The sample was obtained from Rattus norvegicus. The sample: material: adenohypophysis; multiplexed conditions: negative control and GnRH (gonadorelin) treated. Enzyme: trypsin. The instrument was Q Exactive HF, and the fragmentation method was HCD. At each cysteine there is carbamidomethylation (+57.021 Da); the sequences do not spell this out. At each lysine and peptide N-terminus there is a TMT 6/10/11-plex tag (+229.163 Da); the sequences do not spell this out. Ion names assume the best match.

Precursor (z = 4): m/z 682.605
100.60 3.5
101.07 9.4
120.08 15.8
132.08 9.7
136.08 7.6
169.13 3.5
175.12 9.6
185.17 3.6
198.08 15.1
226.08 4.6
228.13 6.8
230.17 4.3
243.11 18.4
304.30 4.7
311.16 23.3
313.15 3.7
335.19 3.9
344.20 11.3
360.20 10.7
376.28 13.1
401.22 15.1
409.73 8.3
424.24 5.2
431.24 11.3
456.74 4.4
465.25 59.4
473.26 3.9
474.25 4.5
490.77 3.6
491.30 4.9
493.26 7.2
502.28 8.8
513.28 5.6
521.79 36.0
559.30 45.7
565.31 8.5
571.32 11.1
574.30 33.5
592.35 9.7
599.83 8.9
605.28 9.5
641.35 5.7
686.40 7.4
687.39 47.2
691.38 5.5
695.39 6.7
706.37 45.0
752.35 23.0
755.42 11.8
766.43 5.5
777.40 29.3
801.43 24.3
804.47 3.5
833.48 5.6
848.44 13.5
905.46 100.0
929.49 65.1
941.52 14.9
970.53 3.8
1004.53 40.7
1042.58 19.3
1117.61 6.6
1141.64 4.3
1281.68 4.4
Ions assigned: 376.28 [y(1) +K] | 686.40 [y(3) +FY] | 833.48 [y(4) +F] | 970.53 [y(5) +H] | 1281.68 [y(8) +PDV] | 641.35 [y(8)++] | 474.25 [b(2) +ED] | 605.28 [b(3) +M] | 752.35 [b(4) +F] | 335.19 [y(3)-NH3++] | 101.07 [Q immonium] | 120.08 [F immonium] | 136.08 [Y immonium] | 230.17 [whole tag]
Likeliest peptide: EDMFPVSPSQVPDVHFFYK, probable
Modifications: only the fixed ones
Molecular formula: C123[13C]8H189N25[15N]2O34S
Calculated mass: 2726.3820 Da
Backbone bonds with an ion: 8 of 18
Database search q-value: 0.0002
Source protein: Similar to RIKEN cDNA 9330182L06 (Predicted), isoform CRA_a (Elapor2, A6K224)
Position in protein: 799-817
Neutral mass: 2726.391 Da
Residues the ladder does not order: E1-D2, P5-V11, P12-V14, F17-Y18
Another precursor seems to contribute: ENTLNQLVGAAFGAAGQR, 3+, precursor 682.71. Ions: 175.12 [y(1)] | 360.20 [y(3)] | 431.24 [y(4)] | 473.26 [b(2)] | 502.28 [y(5)] | 559.30 [y(6)] | 574.30 [b(3)] | 687.39 [b(4)] | 706.37 [y(7)] | 777.40 [y(8)] | 801.43 [b(5)] | 848.44 [y(9)] | 905.46 [y(10)] | 929.49 [b(6)] | 1004.53 [y(11)] | 1042.58 [b(7)] | 1117.61 [y(12)] | 1141.64 [b(8)]